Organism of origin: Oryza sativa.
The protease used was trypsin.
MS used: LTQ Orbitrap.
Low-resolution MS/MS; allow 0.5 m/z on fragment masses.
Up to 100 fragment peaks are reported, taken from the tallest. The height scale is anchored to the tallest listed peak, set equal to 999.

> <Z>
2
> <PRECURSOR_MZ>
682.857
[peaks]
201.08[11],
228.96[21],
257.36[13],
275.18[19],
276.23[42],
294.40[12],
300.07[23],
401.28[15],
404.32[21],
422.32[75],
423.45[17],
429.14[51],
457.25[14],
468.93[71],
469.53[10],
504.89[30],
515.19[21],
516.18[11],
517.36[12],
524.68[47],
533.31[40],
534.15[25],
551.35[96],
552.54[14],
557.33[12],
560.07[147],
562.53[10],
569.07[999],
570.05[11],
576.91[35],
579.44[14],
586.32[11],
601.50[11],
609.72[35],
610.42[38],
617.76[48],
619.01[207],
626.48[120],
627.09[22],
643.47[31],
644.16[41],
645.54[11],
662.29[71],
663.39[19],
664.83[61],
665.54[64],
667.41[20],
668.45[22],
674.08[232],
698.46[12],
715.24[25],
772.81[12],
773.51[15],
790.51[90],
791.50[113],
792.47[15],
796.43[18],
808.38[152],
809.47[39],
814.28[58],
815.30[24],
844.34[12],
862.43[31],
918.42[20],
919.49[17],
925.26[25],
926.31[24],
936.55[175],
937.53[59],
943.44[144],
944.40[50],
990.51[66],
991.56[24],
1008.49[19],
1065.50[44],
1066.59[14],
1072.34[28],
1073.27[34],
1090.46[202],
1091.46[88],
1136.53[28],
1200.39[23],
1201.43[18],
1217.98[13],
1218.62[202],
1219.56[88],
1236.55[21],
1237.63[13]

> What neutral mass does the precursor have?
Neutral mass: 1363.699 Da; formula: (m/z − 1.00728) × 2.

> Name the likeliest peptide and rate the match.
LDAEKQEEFKK (very strong, 99%)

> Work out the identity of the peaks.
y3 +FKK	422.32
y4 +E	551.35
y6 +QE	808.38
y7 +K	936.55
y7^2+	468.93
y8 +E	1065.50
y9 +A	1136.53
y9^2+	569.07
y10^2+ +D	626.48
b3 +LDA	300.07
b4 +E	429.14
b5 +K	557.33
b7 +QE	814.28
b8 +E	943.44
b9 +F	1090.46
b10 +K	1218.62
y3-H2O	404.32
y5-H2O	662.29
y6-H2O	790.51
y9-H2O^2+	560.07
b6-NH3	668.45
parent-H2O^2+	674.08
y3 M+1	423.45
y4 M+1	552.54
y6 M+1	809.47
b7 M+1	815.30
y7 M+1	937.53
b8 M+1	944.40
y8 M+1	1066.59
b9 M+1	1091.46
b10 M+1	1219.56

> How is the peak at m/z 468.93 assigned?
For m/z 468.93, the assignment is y7^2+: the last 7 residues (KQEEFKK), charge 2+.

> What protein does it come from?
Translationally-controlled tumor protein homolog (TCTP, P35681), residues 102 to 112.

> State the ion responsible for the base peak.
That peak, m/z 569.07, is y9^2+: the last 9 residues (AEKQEEFKK), charge 2+.